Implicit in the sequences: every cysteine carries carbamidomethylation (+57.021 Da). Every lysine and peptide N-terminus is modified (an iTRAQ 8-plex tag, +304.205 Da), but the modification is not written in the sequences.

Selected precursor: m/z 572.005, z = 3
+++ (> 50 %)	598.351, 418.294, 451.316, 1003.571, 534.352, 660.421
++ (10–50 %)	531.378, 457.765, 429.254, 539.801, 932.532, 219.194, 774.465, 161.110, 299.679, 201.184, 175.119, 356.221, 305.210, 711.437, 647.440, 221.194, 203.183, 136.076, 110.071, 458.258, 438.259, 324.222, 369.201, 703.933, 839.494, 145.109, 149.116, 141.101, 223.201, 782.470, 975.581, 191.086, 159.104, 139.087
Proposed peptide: LLENTGAIM[+15.9949]K
Probability correct: 99%
Other contenders: nothing close
Modified residues: oxidation on M9
Calculated monoisotopic mass: 1712.9956 Da
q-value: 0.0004
Annotation: 299.679 (y(2)++), 305.210 (whole tag), 324.222 (y(3)-CH4SO++), 356.221 (y(3)++), 418.294 (b(1)+), 451.316 (y(1)+), 531.378 (b(2)+), 534.352 (y(2)-CH4SO+), 598.351 (y(2)+), 647.440 (y(3)-CH4SO+), 660.421 (b(3)+), 711.437 (y(3)+), 774.465 (b(4)+), 782.470 (y(4)+), 839.494 (y(5)+), 932.532 (b(6)+), 1003.571 (b(7)+)

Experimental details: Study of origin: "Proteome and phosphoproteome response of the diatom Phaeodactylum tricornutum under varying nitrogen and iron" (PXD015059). Species of origin: Phaeodactylum tricornutum. Sample details: material: cells. The digesting enzyme was trypsin. Spectra from LTQ Orbitrap Velos.